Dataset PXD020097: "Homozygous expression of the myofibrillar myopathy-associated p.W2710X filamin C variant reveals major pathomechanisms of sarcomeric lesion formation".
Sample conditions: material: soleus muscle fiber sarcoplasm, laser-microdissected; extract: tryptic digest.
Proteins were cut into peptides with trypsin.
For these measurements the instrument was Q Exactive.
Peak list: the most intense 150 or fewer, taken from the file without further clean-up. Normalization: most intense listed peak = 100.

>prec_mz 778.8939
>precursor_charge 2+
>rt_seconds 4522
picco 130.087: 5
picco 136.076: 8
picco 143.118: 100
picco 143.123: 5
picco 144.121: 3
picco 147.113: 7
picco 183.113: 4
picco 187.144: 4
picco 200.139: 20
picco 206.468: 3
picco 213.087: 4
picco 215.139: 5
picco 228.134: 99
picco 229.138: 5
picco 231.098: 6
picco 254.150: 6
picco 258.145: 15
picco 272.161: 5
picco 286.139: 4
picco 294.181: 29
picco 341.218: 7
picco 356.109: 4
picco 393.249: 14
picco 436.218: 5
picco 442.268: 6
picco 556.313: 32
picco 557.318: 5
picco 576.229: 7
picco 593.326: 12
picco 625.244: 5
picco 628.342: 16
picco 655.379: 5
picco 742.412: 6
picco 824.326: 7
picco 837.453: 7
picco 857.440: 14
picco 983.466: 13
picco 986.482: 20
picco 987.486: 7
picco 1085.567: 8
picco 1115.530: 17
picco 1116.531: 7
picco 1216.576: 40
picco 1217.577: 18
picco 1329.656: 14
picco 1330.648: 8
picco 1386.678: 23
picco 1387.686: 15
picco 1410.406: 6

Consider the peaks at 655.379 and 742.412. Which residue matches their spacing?
For a gap of 87.033, the match is serine (S), with residue mass 87.032.

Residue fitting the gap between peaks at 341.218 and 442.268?
The step is 101.050; threonine (T) has residue mass 101.048 and matches it.

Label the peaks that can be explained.
147.113 y1 | 294.181 y2 | 393.249 y3 | 556.313 y4 | 655.379 y5 | 742.412 y6 | 857.440 y7 | 986.482 y8 | 1115.530 y9 | 1216.576 y10 | 1329.656 y11 | 1386.678 y12 | 228.134 b2 | 341.218 b3 | 442.268 b4 | 130.087 y1-17 | 983.466 b9-18 | 143.118 a1 | 200.139 a2 | 187.144 int. LT-28 | 213.087 int. TE-18 | 215.139 int. LT | 231.098 int. TE | 254.150 int. GLT-18 | 272.161 int. GLT | 136.076 imm. Y | 144.121 a1 iso1 | 229.138 b2 iso1 | 557.318 y4 iso1 | 987.486 y8 iso1 | 1116.531 y9 iso1 | 1217.577 y10 iso1 | 1387.686 y12 iso1

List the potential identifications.
[Carbamidomethyl]-LGLTEEDSVYVFK - fairly high

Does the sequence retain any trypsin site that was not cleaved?
No site was missed.

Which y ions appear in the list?
y1, y2, y3, y4, y5, y6, y7, y8, y9, y10, y11 and y12.

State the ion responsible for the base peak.
m/z 143.118, ion a1, the first residue (L), charge 1+, minus CO.

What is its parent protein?
Calsequestrin-1 (Casq1, O09165), residues 121 to 133.